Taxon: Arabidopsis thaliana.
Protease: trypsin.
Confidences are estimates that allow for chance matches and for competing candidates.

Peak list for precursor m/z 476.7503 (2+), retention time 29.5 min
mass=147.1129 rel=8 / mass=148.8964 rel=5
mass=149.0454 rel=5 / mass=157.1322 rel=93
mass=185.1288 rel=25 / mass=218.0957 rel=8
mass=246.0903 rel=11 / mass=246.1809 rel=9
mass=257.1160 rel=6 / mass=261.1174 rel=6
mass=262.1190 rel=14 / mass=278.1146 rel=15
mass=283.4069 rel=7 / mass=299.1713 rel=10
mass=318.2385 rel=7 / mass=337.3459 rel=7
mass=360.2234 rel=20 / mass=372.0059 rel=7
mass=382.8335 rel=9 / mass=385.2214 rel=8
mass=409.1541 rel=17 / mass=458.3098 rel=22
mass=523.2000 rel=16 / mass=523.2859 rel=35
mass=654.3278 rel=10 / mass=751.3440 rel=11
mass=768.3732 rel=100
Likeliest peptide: AINMYNVK 99%
Modified residues: none; Monoisotopic mass: 951.4848 Da; Bond coverage: 6 of 7; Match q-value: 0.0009; Measured neutral mass: 951.486 Da; Residues the ladder does not order: A1-I2
Assignments: 147.1129 is y(1)+ | 246.1809 is y(2)+ | 360.2234 is y(3)+ | 523.2859 is y(4)+ | 654.3278 is y(5)+ | 768.3732 is y(6)+ | 185.1288 is b(2)+ | 299.1713 is b(3)+ | 751.3440 is y(6)-NH3+ | 157.1322 is a(2)+ | 218.0957 is int. NM-CO | 246.0903 is int. NM | 278.1146 is int. YN | 409.1541 is int. NMY | 523.2000 is int. NMYN